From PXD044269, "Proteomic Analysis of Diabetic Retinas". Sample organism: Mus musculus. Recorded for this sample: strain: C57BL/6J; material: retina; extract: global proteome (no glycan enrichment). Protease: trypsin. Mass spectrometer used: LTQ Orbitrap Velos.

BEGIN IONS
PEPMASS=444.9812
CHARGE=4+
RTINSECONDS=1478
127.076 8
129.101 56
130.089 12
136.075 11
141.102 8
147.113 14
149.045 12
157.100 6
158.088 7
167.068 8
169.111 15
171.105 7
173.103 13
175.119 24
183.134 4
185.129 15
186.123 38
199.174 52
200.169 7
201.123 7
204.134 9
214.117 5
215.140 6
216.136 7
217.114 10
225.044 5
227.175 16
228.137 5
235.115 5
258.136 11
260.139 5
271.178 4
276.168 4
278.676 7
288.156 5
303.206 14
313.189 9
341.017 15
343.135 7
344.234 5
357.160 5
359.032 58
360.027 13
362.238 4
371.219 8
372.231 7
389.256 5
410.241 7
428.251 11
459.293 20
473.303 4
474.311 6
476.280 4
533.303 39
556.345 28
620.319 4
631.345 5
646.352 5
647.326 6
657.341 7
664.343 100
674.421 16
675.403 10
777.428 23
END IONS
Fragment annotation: 147.11 [y1], 362.24 [y3], 459.29 [y4], 556.35 [y5], 278.68 [y5++], 186.12 [y5+++], 276.17 [b2], 389.26 [b3], 129.10 [y1-H2O], 344.23 [y3-H2O], 372.23 [b3-NH3]
Likeliest peptide: FKLESEDGDSIPPSKK - fairly high
Modified residues: none
Formula: C78H125N19O28
Calculated monoisotopic mass: 1775.8941 Da
Intensity explained: 22%
Backbone bonds with an ion: 6 of 15
Source protein: Phosducin (Pdc, Q9QW08)
Location: 32-47
Organism: Mus musculus
Observed mass: 1775.896 Da